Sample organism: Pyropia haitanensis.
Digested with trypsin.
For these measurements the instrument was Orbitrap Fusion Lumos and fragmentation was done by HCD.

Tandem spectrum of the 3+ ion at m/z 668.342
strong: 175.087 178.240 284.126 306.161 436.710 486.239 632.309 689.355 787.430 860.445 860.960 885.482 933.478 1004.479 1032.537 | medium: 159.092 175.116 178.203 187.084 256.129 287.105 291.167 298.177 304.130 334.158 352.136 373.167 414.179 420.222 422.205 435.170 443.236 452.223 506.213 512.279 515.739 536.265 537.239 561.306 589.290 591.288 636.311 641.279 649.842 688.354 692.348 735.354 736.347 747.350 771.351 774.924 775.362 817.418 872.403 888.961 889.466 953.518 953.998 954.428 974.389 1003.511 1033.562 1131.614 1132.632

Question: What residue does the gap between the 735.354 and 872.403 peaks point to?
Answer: The gap comes to 137.049. The residue that fits is histidine (H), residue mass 137.059.

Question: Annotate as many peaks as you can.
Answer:
m/z 291.167: y3 +SGK
m/z 422.205: y4 +M
m/z 537.239: y5 +D
m/z 636.311: y6 +V
m/z 933.478: y9 +PSL
m/z 1032.537: y10 +V
m/z 1131.614: y11 +V
m/z 860.445: y16^2
m/z 284.126: b3 +PGE
m/z 735.354: b7
m/z 872.403: b8 +H
m/z 436.710: b8^2
m/z 486.239: b9^2 +V
m/z 256.129: a3
m/z 298.177: int(PSL)
m/z 589.290: int(PPAWH)
m/z 159.092: W immonium

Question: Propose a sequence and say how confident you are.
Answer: PGEPPAWHVVPSLVDMSGK
Reliability: 99%

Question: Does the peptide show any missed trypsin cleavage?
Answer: None present.